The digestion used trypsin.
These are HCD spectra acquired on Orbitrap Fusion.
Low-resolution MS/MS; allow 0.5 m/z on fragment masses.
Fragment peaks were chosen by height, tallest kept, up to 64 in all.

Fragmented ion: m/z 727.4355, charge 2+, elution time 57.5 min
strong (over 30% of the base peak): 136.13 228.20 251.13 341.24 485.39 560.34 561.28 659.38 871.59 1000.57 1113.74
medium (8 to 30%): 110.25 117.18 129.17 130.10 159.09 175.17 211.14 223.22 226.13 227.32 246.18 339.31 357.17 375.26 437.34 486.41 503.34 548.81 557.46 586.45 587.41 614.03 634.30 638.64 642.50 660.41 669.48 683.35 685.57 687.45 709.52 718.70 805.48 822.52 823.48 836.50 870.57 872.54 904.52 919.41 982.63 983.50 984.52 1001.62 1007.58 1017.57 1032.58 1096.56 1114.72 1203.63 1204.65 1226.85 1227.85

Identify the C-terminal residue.
Lysine, K.

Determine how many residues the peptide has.
Number of residues: 13.

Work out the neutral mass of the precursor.
The expression (m/z − 1.00728) × 2 evaluates to 1452.856 Da.

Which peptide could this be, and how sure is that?
VQLLEGEVTPLKK
Match confidence: high, 99%

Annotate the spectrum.
129.17 (y1-H2O), 130.10 (y1-NH3), 211.14 (b2-NH3), 228.20 (b2), 341.24 (b3), 437.34 (b4-NH3), 485.39 (y4), 486.41 (y4 M+1), 557.46 (y10++), 586.45 (y5), 614.03 (y11++), 685.57 (y6), 718.70 (precursor-H2O++), 871.59 (y8), 872.54 (y8 M+1), 982.63 (y9-H2O), 1000.57 (y9), 1001.62 (y9 M+1), 1113.74 (y10), 1114.72 (y10 M+1), 1226.85 (y11), 1227.85 (y11 M+1)

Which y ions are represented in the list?
y4, y5, y6, y8, y9, y10 and y11.

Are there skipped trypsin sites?
Yes, 1; the enzyme did not cut after K12.

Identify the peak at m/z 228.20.
m/z 228.20 represents b2, namely the first 2 residues (VQ), charge 1+.